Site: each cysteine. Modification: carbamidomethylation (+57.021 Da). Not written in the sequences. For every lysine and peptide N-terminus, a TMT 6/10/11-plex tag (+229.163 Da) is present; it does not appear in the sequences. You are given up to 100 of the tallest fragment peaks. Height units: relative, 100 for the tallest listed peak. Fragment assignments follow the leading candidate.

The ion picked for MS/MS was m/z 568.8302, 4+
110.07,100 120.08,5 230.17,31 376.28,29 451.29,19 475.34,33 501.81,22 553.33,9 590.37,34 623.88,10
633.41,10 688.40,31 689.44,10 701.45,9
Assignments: y1 +K at 376.28 | y2 +V at 475.34 | y3 +D at 590.37 | y4 +V at 689.44 | b3++ +KWQ at 451.29 | b4++ +T at 501.81 | b6++ +MI at 623.88 | b7++ +E at 688.40 | imm H at 110.07 | whole tag at 230.17
Putative IDs:
- KWQTMIEAHVDVK (prob. 99%)
Theoretical neutral mass: 2271.3018 Da
Error: -4.4 ppm
Matched intensity: 90%
Backbone bonds with an ion: 8 of 12
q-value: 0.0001
Source protein: Small ribosomal subunit protein eS1 (rps3a, Q6PBY1)
Location: 116-128
Organism: Danio rerio
Neutral mass: 2271.292 Da
Order taken from the database: K1-Q3, M5-I6, A8-H9

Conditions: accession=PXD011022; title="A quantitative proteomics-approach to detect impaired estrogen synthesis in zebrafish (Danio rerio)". Taxonomy: Danio rerio. Sample details: material: liver; time: 21 days exposure. Digested with trypsin. MS instrument: Q Exactive.